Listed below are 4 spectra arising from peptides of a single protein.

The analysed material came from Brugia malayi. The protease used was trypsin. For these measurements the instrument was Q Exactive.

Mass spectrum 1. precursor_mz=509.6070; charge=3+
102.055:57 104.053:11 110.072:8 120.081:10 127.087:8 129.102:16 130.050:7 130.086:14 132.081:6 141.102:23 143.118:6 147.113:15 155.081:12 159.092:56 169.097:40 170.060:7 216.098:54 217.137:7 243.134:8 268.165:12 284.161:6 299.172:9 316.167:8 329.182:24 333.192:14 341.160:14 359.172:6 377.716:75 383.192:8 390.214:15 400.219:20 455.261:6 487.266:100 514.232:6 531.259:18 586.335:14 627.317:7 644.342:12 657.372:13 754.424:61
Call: TNLAMLEPAVPGWK, probability 99%
Peak assignments:
487.27  y4
377.72  y7++
754.42  y7
102.06  E immonium
159.09  W immonium
216.10  b2
169.10  int PA
329.18  b3
141.10  int PA-CO
400.22  b4
531.26  b5
129.10  y1-H2O
147.11  y1
390.21  y3
586.34  y5
341.16  int PGW
130.09  y1-NH3
333.19  y2
657.37  y6
155.08  int PG
268.17  int PAV
644.34  b6
104.05  M immonium
299.17  int NLA
243.13  int LE
316.17  y2-NH3
383.19  b4-NH3
127.09  int PG-CO
627.32  b6-NH3
514.23  b5-NH3

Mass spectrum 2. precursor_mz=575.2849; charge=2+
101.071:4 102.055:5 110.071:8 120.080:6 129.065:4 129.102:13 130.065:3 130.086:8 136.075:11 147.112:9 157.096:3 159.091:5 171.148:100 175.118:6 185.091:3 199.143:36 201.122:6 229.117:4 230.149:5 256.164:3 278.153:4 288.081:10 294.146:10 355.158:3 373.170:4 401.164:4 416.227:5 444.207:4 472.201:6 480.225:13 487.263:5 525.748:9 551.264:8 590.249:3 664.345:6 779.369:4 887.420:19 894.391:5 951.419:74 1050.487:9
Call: VVGDDIAWM(ox)K, probability 98%
Peak assignments:
171.15  a2
951.42  y8
199.14  b2
887.42  y8-CH4SO
480.23  y3
129.10  y1-H2O
288.08  int GDD
294.15  y2
1050.49  y9
525.75  y9++
147.11  y1
551.26  y4
130.09  y1-NH3
201.12  int DI-CO
664.35  y5
159.09  W immonium
230.15  y2-CH4SO
416.23  y3-CH4SO
487.26  y4-CH4SO
894.39  y7
401.16  int GDDI
779.37  y6
229.12  int DI
157.10  int VG
256.16  b3

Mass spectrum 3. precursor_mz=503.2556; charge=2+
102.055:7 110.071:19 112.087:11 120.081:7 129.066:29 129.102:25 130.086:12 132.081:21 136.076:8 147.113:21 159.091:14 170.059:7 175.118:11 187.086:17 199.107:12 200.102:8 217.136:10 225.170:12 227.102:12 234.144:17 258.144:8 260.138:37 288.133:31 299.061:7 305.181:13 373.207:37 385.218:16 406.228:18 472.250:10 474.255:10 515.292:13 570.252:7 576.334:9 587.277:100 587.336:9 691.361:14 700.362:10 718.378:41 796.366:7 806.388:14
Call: TWMITPEK, probability 99%
Peak assignments:
718.38  y6
260.14  a2
373.21  y3
288.13  b2
129.10  y1-H2O
147.11  y1
159.09  W immonium
130.09  y1-NH3
474.26  y4
700.36  y6-H2O
587.34  y5
258.14  y2-H2O
102.06  E immonium

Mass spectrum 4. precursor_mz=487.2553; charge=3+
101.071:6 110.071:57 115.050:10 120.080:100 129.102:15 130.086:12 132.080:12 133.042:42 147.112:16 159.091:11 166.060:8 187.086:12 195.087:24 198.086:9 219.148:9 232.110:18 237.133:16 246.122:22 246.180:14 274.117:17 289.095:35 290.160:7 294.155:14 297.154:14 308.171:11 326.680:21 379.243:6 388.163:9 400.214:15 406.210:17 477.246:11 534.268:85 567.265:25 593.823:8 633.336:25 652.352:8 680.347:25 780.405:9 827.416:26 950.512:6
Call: SWVHGIFVGAC(cam)VK, probability 99%
Peak assignments:
120.08  F immonium
534.27  y5
110.07  H immonium
133.04  C(cam) immonium
289.10  int GAC(cam)
827.42  b7
567.27  b5
633.34  y6
680.35  b6
195.09  int HG
246.12  a2
406.21  y3
274.12  b2
147.11  y1
237.13  int VH
129.10  y1-H2O
294.16  int VHG
246.18  y2
130.09  y1-NH3
159.09  W immonium
477.25  y4
308.17  int HGI
780.41  y7
388.16  int VGAC(cam)
593.82  y11++
652.35  a6
950.51  y9

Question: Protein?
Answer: Phosphoenolpyruvate carboxykinase [GTP] (bma-pck-1, A0A0J9XT10).

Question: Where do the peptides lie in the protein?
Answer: TWMITPEK (159-166), TNLAMLEPAVPGWK (361-374), VVGDDIAWMK (377-386), SWVHGIFVGACVK (520-532).

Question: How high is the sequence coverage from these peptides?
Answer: Residue count: 45 covered of 694 total (6%).